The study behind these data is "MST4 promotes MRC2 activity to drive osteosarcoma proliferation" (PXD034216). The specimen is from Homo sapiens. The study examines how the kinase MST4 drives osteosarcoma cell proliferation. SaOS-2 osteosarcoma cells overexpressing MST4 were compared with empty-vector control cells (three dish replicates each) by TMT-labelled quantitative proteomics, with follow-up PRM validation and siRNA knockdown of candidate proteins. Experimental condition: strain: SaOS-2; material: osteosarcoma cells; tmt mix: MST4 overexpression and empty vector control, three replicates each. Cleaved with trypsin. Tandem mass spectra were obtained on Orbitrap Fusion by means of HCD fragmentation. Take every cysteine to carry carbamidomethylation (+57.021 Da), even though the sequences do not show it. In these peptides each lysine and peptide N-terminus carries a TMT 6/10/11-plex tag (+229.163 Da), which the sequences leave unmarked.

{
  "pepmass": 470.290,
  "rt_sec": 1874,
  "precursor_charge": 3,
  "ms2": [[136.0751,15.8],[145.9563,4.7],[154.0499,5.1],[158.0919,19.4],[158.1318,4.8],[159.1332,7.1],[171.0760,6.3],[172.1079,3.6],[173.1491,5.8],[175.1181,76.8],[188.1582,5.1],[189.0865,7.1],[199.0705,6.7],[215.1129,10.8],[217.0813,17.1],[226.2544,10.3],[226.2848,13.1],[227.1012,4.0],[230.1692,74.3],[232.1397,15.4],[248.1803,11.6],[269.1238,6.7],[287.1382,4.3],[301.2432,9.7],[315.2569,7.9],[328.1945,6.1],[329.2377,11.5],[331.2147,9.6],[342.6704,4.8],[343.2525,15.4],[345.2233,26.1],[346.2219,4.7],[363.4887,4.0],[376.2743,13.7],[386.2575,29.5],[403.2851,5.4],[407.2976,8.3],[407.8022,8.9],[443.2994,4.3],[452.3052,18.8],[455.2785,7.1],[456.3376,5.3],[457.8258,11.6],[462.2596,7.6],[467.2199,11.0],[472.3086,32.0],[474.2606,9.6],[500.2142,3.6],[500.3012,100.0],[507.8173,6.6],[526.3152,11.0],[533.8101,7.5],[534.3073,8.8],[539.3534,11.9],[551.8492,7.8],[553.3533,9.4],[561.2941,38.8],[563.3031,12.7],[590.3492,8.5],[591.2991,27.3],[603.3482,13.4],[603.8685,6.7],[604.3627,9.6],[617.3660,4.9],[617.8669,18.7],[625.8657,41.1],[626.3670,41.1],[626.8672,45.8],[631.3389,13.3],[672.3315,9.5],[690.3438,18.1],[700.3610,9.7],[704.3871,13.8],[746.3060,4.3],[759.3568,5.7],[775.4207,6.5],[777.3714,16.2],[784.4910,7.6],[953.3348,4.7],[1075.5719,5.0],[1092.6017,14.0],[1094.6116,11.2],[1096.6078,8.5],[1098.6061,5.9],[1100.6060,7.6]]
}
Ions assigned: y1 +R 175.1181; y3 +YE 467.2199; y6^2 +IKE 533.8101; b1 +I 343.2525; b2 +I 456.3376; b3^2 +K 407.2976; b5^2 +EY 553.3533; b6^2 +E 617.8669; y1-17 158.0919; y2-17 287.1382; a1 315.2569; immonium Y 136.0751; whole tag 230.1692; y6^2+i 534.3073
Sequence: IIKEYER
ID confidence: very likely
Formula: C59[13C]8H111N13[15N]2O17; Calculated mass: 1407.8491 Da; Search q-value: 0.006; Neutral mass: 1407.848 Da